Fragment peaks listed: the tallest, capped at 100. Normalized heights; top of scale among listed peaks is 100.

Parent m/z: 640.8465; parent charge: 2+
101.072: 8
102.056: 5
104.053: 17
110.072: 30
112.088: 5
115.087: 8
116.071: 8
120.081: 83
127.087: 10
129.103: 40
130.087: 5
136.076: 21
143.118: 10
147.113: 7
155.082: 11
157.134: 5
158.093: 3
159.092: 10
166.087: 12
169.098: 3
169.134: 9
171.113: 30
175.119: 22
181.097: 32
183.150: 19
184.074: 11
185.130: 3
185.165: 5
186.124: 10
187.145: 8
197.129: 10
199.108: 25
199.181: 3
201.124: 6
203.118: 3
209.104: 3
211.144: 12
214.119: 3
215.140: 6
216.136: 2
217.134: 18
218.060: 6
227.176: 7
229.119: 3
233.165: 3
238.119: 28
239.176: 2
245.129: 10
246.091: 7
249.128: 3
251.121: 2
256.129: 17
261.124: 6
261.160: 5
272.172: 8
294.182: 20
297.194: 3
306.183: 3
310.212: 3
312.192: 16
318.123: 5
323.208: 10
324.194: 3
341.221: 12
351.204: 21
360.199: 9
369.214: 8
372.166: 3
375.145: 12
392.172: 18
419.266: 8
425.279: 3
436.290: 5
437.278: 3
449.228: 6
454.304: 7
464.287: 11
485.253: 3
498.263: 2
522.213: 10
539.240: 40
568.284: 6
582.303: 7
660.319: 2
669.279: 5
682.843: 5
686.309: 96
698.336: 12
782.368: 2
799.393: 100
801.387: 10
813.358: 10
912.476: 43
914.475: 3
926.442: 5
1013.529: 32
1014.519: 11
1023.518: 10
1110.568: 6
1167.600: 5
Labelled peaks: 175.12 (y(1) +R); 392.17 (y(3) +GC[+57.0215]); 539.24 (y(4) +F); 686.31 (y(5) +F); 799.39 (y(6) +L); 912.48 (y(7) +L); 1013.53 (y(8) +T); 1110.57 (y(9) +P); 1167.60 (y(10) +G); 171.11 (b(2) +LG); 369.21 (b(4) +PT); 158.09 (y(1)-NH3); 318.12 (y(2)-NH3); 375.15 (y(3)-NH3); 522.21 (y(4)-NH3); 669.28 (y(5)-NH3); 782.37 (y(6)-NH3); 498.26 (y(8)-H2O^2+); 351.20 (b(4)-H2O); 464.29 (b(5)-H2O); 143.12 (a(2)); 341.22 (a(4)); 127.09 (internal GP-CO); 155.08 (internal GP); 181.10 (internal PT-H2O); 187.15 (internal TL-CO); 197.13 (internal TL-H2O); 199.11 (internal PT); 199.18 (internal LL-CO); 215.14 (internal TL); 218.06 (internal GC[+57.0215]); 227.18 (internal LL); 233.17 (internal LF-CO); 238.12 (internal GPT-H2O); 256.13 (internal GPT); 261.16 (internal LF); 294.18 (internal PTL-H2O); 312.19 (internal PTL); 425.28 (internal PTLL); 112.09 (Imm-R-NH3); 120.08 (Imm-F)
Sequence: LGPTLLFFGC[+57.0215]R
Match probability: 99%
Competing matches: none in contention
Calculated monoisotopic mass: 1279.6747 Da
Explained intensity: 63%
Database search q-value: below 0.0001
Source protein: NADPH-dependent FMN/FAD containing oxidoreductase (NCU09727, Q7SEJ6)
Protein positions: 560-570

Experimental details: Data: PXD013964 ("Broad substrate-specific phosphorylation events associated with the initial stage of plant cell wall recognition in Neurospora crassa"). Sample organism: Neurospora crassa. Experimental condition: strain: FGSC 2489; genotype: wild type; medium: Vogel's salts, pre-grown on 2% sucrose; treatment: cellobiose; dose: 0.5%; time: 2 minute. Digestion enzyme: trypsin. Note that the instrument was Q Exactive.